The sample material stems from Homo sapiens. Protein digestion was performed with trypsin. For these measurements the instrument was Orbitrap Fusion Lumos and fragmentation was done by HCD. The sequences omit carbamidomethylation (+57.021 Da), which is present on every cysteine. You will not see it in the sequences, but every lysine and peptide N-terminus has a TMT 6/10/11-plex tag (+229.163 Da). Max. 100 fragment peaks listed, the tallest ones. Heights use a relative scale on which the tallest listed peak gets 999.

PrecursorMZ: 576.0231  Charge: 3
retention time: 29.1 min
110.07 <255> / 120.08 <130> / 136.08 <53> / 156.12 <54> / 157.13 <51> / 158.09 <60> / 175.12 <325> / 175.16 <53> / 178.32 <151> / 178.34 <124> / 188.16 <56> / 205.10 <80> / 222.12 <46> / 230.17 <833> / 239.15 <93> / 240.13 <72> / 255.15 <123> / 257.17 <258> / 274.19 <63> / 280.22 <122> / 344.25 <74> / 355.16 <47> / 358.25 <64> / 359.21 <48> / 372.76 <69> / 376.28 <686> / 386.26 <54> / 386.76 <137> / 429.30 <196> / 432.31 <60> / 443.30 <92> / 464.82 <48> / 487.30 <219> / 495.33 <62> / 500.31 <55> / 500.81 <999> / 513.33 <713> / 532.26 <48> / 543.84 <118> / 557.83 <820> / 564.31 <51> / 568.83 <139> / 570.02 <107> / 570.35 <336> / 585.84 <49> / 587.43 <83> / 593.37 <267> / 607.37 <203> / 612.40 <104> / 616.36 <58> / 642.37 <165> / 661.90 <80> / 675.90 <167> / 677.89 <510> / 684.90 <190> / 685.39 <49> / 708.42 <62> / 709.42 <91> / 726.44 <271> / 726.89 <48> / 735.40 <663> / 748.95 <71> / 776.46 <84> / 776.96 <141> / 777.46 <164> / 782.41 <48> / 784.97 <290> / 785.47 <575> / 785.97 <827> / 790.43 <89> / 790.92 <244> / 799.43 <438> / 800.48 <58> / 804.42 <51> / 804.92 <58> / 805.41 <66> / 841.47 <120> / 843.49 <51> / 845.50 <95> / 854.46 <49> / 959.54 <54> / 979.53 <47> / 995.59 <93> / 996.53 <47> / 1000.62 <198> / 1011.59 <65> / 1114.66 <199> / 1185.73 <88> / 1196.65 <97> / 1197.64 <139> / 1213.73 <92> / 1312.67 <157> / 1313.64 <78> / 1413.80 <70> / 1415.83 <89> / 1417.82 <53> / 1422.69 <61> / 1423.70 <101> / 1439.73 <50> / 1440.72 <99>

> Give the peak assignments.
y(1) 376.28
y(2) 513.33
y(2)++ 257.17
y(3) 612.40
y(4) 726.44
y(5) 841.47
y(7) 1011.59
b(1) 587.43
b(2)++ 358.25
b(3)++ 386.76
b(4)++ 443.30
b(5) 1000.62
b(5)++ 500.81
b(6) 1114.66
b(6)++ 557.83
b(7) 1213.73
b(7)++ 607.37
b(8)++ 675.90
y(2)-H2O 495.33
y(4)-NH3 709.42
a(7) 1185.73
parent-H2O+++ 570.02
parent-NH3+++ 570.35
imm H 110.07
whole tag 230.17

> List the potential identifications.
KQGLDNVHK - almost certain